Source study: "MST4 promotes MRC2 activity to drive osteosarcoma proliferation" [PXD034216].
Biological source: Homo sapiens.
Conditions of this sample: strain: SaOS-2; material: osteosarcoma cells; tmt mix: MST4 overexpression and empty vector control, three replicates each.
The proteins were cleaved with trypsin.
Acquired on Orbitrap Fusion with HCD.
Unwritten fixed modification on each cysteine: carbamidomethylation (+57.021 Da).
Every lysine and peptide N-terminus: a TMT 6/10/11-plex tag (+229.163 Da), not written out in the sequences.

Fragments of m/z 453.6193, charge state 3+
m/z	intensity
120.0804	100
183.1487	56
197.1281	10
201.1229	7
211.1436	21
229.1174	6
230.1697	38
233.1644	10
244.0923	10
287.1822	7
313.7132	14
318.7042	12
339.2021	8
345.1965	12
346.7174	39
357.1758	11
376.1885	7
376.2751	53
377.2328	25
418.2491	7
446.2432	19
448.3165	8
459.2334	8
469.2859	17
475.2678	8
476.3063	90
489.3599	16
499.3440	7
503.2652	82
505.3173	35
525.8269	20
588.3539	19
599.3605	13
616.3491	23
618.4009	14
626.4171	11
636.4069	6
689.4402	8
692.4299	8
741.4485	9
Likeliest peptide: FVPPALEK [0.99]
Mods: only the fixed ones
Precursor error: -1.1 ppm
Intensity explained: 40%
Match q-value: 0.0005
From protein: NAD(P)H-hydrate epimerase (NAXE, Q8NCW5)
Protein's organism: Homo sapiens
Measured neutral mass: 1357.836 Da
Order taken from the database: F1-V2
Fragment ions:
120.0804: imm. F
230.1697: tag ion
376.2751: y1
476.3063: b2
505.3173: y2
618.4009: y3
689.4402: y4
741.4485: b5